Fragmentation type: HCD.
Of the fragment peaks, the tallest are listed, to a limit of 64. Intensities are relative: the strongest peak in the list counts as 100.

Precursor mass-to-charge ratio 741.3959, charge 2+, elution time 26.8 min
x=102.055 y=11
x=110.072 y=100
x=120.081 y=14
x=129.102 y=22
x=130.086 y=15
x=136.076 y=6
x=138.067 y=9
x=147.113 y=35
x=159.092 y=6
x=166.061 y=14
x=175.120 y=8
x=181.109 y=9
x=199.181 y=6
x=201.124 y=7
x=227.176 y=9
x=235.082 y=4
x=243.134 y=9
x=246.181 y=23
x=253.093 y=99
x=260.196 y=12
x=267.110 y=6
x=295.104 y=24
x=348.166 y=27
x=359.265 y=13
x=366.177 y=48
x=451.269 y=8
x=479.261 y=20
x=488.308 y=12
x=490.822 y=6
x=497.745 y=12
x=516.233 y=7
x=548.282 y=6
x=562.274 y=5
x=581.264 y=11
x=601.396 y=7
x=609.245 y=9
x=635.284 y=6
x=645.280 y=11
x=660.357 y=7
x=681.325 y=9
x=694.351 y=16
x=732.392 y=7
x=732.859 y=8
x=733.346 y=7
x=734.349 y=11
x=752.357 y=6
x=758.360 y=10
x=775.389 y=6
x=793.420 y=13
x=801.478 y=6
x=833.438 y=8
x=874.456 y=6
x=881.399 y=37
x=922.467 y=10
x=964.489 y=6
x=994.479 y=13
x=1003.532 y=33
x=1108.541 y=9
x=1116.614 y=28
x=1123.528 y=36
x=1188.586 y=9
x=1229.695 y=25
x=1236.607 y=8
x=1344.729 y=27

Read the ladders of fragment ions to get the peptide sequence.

In neutral form, the 2+ precursor at m/z 741.3959 has a mass of 1480.777 Da.

From the C-terminus, the y series, with water plus one proton (19.018) as its origin:
y1 147.113: +128.095 = K
y2 246.181: +99.068 = V
y3 359.265: +113.084 = L/I
y4 488.308: +129.043 = E
y5 601.396: +113.088 = L/I
y7 801.478: +200.082 = a gap that may be A + E (this step gives no order)
y9 1003.532: +202.054 = a gap that may be D + S (this step gives no order)
y10 1116.614: +113.082 = L/I
y11 1229.695: +113.081 = L/I
y12 1344.729: +115.034 = D
Going from the last y ion to the whole peptide (MH+): 137.06 = H

b-ion ladder, read starting at the N-terminus, from a single proton (1.007):
b2 253.093: +252.086 = a gap that may be D + H (this step gives no order)
b3 366.177: +113.084 = L/I
b4 479.261: +113.084 = L/I
b6 681.325: +202.064 = a gap that may be A + M, or D + S (this step gives no order)
b7 752.357: +71.032 = A
b8 881.399: +129.042 = E
b9 994.479: +113.080 = L/I
b10 1123.528: +129.049 = E
b11 1236.607: +113.079 = L/I
Taking water and the last b ion from MH+ leaves 227.17 = a gap that may be K + V (this step gives no order)

Partial sequence: HDLL<gap 202.064>AELELVK. I and L are not distinguished.

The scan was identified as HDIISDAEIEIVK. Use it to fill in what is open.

202.064 = SD (calculated 202.059)
The whole peptide comes to 1480.777 Da, against 1480.777 measured.

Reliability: 99%
Interpreted peaks:
imm E: 102.06
imm H: 110.07
y1-H2O: 129.10
y1-NH3: 130.09
y1: 147.11
int. II-CO: 199.18
int. IS: 201.12
int. II: 227.18
b2-H2O: 235.08
int. EI: 243.13
y2: 246.18
b2: 253.09
b3-H2O: 348.17
y3: 359.27
b3: 366.18
a4: 451.27
b4: 479.26
y4: 488.31
b9²⁺: 497.75
b5-H2O: 548.28
y5: 601.40
b6: 681.33
parent-H2O²⁺: 732.39
b7-H2O: 734.35
b7: 752.36
y7: 801.48
b8: 881.40
b9: 994.48
y9: 1003.53
y10: 1116.61
b10: 1123.53
y11: 1229.70
b11: 1236.61
y12: 1344.73